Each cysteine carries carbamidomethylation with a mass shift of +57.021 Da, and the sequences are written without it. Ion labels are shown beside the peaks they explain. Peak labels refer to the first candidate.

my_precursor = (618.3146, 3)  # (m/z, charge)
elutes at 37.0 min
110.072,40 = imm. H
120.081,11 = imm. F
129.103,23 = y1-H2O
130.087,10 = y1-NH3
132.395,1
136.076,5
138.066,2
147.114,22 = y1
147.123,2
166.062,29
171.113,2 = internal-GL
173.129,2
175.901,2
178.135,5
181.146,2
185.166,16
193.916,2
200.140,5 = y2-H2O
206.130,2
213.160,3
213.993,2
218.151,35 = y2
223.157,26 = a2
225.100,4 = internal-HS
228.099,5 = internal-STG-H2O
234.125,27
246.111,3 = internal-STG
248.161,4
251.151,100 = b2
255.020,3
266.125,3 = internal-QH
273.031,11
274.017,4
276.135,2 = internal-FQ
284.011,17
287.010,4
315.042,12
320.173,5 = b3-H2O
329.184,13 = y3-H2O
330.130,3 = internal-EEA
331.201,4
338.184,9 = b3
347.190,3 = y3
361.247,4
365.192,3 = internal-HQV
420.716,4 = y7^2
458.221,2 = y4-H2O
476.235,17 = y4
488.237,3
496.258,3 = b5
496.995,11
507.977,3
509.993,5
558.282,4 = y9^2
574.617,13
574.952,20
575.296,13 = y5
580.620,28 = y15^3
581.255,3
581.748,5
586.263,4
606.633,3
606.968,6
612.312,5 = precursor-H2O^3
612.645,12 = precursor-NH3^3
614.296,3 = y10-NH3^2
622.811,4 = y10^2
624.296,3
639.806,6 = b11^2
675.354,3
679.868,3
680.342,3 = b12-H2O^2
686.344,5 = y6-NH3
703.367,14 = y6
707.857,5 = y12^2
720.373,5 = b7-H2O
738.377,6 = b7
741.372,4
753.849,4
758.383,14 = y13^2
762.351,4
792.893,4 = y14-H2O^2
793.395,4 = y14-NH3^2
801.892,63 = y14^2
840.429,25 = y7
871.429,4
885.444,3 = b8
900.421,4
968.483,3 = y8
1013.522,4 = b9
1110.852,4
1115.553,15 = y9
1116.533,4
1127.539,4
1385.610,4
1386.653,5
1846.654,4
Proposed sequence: LHSTGLEFQHQVEEAK, very strong
Mods: none | Elemental formula: C81H125N23O27 | Calculated mass: 1851.9115 Da | Precursor error: +5.6 ppm | Explained intensity: 67% | Bond coverage: 15 of 15

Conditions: Sample species: Homo sapiens. Fragmented using HCD.